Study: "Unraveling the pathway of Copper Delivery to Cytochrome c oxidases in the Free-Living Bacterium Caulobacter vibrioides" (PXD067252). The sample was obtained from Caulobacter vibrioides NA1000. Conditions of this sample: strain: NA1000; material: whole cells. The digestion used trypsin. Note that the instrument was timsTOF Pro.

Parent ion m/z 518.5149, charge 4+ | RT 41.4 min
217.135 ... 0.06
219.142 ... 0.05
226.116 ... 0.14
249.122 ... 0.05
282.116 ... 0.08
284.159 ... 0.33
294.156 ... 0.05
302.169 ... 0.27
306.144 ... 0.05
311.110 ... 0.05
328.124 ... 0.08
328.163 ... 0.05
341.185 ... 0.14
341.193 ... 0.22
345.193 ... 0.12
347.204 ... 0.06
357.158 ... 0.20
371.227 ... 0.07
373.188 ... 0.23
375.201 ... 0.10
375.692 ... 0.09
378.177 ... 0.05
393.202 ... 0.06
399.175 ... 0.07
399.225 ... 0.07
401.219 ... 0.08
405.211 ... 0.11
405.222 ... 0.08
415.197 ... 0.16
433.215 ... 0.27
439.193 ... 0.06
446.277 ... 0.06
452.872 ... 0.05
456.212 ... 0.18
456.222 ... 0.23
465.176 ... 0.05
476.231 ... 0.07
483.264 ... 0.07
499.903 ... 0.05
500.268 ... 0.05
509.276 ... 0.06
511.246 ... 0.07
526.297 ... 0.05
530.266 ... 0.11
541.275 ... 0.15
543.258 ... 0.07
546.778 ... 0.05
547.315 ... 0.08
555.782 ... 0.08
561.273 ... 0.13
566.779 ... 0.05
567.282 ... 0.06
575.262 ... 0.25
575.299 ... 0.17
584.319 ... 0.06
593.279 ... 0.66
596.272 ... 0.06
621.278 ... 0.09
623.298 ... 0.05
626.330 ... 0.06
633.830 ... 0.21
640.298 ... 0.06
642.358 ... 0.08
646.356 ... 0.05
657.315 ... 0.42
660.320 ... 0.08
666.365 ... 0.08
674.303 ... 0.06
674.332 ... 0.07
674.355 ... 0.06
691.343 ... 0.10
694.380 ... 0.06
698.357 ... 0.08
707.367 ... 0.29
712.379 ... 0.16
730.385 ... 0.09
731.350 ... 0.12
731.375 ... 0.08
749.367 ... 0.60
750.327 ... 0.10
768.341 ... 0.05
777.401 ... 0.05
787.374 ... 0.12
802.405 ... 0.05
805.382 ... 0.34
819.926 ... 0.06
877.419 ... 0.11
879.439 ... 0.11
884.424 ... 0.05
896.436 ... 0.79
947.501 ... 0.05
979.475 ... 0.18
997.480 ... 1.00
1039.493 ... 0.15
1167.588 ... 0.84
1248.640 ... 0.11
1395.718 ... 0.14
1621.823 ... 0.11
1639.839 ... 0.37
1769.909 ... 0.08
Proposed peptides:
1. STIMPQFVGLTFGVHN[Deamidated]GHK (almost certain, 99%)
Theoretical neutral mass: 2070.0357 Da
Bonds covered: 13 of 18
Protein's organism: Caulobacter vibrioides
Precursor neutral mass: 2070.030 Da
Residues the ladder does not order: S1-I3, G13-V14, G17-K19
Ions assigned:
341.193  y(3) +GHK
456.222  y(4) +N[Deamidated]
593.279  y(5) +H
749.367  y(7) +GV
896.436  y(8) +F
997.480  y(9) +T
555.782  y(10)²⁺ +L
1167.588  y(11) +G
633.830  y(12)²⁺ +V
707.367  y(13)²⁺ +F
819.926  y(15)²⁺ +PQ
1769.909  y(16) +M
302.169  b(3) +STI
433.215  b(4) +M
530.266  b(5) +P
805.382  b(7) +QF
439.193  y(4)-NH3
979.475  y(9)-H2O
546.778  y(10)-H2O²⁺
575.299  y(11)-H2O²⁺
1248.640  y(12)-H2O
1395.718  y(13)-H2O
698.357  y(13)-H2O²⁺
1621.823  y(15)-NH3
284.159  b(3)-H2O
415.197  b(4)-H2O
787.374  b(7)-H2O
249.122  int TF
294.156  int GVH
306.144  int TFG
357.158  int MPQ
371.227  int VGLT
373.188  int PQF
375.201  int QFV
405.211  int TFGV
642.358  int PQFVGL